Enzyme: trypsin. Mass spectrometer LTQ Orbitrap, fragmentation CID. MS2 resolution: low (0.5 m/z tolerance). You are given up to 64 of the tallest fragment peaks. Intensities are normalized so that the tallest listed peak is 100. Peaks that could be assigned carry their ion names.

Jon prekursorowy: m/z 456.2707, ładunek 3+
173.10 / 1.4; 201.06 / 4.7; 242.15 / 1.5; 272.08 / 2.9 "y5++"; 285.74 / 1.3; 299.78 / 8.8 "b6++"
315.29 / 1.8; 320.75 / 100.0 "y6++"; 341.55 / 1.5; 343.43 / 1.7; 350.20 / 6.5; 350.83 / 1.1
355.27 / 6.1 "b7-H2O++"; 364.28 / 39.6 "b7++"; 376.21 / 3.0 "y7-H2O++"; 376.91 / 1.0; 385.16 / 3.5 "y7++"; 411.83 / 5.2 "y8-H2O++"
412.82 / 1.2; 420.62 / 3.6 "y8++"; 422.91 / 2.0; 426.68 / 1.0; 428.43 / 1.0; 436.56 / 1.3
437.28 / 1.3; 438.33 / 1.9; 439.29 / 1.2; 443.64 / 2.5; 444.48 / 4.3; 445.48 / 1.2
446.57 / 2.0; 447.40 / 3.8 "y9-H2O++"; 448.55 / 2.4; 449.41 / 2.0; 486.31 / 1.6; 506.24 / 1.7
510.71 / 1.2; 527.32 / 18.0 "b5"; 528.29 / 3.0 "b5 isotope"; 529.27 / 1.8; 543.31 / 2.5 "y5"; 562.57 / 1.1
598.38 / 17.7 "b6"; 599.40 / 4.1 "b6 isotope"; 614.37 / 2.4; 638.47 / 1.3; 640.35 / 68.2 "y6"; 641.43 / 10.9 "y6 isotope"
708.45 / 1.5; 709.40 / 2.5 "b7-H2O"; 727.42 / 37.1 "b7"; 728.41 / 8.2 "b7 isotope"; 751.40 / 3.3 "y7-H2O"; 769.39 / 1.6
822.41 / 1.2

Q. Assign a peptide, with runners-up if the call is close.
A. KITIAAEPVEAPK
Probability correct: 99%
Next best: none

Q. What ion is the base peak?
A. The peak at m/z 320.75 belongs to y6++, i.e. the last 6 residues (PVEAPK), charge 2+.

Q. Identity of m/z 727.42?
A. You are looking at b7 at m/z 727.42, which corresponds to the first 7 residues (KITIAAE), charge 1+.

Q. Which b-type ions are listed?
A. b5, b6 and b7.

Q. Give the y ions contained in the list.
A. y5, y6, y7 and y8.